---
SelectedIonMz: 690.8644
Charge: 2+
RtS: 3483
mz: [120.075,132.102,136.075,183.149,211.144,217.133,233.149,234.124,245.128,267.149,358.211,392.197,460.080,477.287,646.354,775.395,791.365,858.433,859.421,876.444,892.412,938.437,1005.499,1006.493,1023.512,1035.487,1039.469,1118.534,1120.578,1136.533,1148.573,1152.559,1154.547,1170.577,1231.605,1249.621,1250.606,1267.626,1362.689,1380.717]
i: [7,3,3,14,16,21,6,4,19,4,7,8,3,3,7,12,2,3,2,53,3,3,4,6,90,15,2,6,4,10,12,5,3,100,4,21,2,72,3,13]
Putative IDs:
1) LPFFTEREQTL - secure, 99%
Modifications: none
Chemical formula: C64H97N15O19
Mass error: +4.1 ppm
Explained intensity: 88%
Cleavages seen: 8 of 10
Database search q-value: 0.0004
Protein's organism: Homo sapiens
Neutral mass: 1379.714 Da
Order taken from the database: R7-Q9
Labelled peaks: y(1) 132.10, y(2) 233.15, y(5) 646.35, y(6) 775.40, y(7) 876.44, y(8) 1023.51, y(9) 1170.58, y(10) 1267.63, b(2) 211.14, b(3) 358.21, b(9) 1148.57, b(10) 1249.62, y(7)-H2O 858.43, y(7)-NH3 859.42, y(8)-H2O 1005.50, y(8)-NH3 1006.49, y(9)-H2O 1152.56, y(10)-NH3 1250.61, b(10)-H2O 1231.61, a(2) 183.15, a(9) 1120.58, precursor 1380.72, int. PF-CO 217.13, int. PF 245.13, int. PFF 392.20

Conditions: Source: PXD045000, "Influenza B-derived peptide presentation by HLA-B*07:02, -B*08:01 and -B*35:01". The sample under study is from Homo sapiens. The sample: strain: C1R.B*35:01; material: B-lymphoblastoid cells; genotype: transfected with HLA-B*35:01; treatment: uninfected; extract: HLA class I peptides immunopurified with W6/32 antibody; fraction: pool 9. The peptides were measured without protease digestion. The instrument was Q Exactive.